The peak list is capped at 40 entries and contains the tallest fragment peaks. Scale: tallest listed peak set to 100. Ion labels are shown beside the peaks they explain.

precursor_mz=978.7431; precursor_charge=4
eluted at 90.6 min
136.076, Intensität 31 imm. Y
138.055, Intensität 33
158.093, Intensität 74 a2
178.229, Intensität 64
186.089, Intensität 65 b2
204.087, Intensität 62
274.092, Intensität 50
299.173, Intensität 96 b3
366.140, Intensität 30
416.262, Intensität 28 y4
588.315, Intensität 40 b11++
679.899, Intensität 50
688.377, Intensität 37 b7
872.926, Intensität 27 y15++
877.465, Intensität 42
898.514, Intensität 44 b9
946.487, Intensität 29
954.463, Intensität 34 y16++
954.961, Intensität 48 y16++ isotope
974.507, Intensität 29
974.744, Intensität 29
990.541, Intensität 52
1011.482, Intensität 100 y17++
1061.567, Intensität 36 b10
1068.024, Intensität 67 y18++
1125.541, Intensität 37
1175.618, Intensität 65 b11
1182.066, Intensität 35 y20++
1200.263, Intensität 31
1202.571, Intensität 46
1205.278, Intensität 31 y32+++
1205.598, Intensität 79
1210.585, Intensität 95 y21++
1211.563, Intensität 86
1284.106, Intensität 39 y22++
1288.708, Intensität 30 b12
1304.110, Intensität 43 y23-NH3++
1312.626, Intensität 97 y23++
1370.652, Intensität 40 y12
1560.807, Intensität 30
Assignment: NAIGGKFPLYNLGFGNNLNYNFLENM(+15.99)ALENHGLAR - 90%
Modifications: oxidation on M26; Formula: C176H263N49O51S; Explained intensity: 61%; Cleavages seen: 16 of 34; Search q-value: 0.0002; Residues the ladder does not order: N1-A2, G4-F7, P8-L9, N21-L23, E24-H31, G32-R35

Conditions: Proteins were cut into peptides with trypsin. Instrument used: Orbitrap Fusion Lumos. Fragmentation used: HCD.